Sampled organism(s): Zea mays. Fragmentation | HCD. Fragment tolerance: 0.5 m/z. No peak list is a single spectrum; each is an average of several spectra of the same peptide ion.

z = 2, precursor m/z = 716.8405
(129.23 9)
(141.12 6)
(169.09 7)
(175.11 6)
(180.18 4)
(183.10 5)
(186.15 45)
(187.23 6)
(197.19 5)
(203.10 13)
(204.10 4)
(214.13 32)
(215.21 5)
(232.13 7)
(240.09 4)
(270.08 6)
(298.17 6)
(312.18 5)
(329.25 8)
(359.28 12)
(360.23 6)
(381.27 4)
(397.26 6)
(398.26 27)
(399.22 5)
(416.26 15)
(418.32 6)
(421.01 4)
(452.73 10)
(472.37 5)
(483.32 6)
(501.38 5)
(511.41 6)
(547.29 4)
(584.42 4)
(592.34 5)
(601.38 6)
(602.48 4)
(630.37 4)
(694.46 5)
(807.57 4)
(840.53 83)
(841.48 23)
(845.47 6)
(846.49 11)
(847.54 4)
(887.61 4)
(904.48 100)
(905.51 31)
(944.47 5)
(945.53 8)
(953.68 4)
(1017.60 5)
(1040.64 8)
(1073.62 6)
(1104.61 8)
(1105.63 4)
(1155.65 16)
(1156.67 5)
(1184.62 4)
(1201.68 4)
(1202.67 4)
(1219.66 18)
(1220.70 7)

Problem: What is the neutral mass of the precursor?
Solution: 1431.666 Da, the result of (m/z minus 1.00728) times 2.

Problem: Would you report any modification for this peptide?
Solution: Yes, this peptide has oxidation on M8.

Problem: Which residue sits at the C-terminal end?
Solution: R = arginine.

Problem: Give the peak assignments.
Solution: y1 175.11, y2 232.13, y4 418.32, y5 547.29, y6 694.46, y7 807.57, y8 904.48, y8 2+ 452.73, y9 1017.60, y10 1104.61, y11 1219.66, b2 214.13, b3 329.25, b4 416.26, y11-NH3 1202.67, b2-NH3 197.19, b3-NH3 312.18, b4-H2O 398.26, b5-H2O 511.41, b11-NH3 1184.62, a2 186.15, a5 501.38, y8 iso1 905.51, y10 iso1 1105.63, y11 iso1 1220.70

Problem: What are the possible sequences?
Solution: NVDSIPLM(ox)EGEGR
Estimated confidence: secure, 99%

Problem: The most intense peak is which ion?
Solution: The identity of the m/z 904.48 peak is y8: the last 8 residues (PLMEGEGR), charge 1+.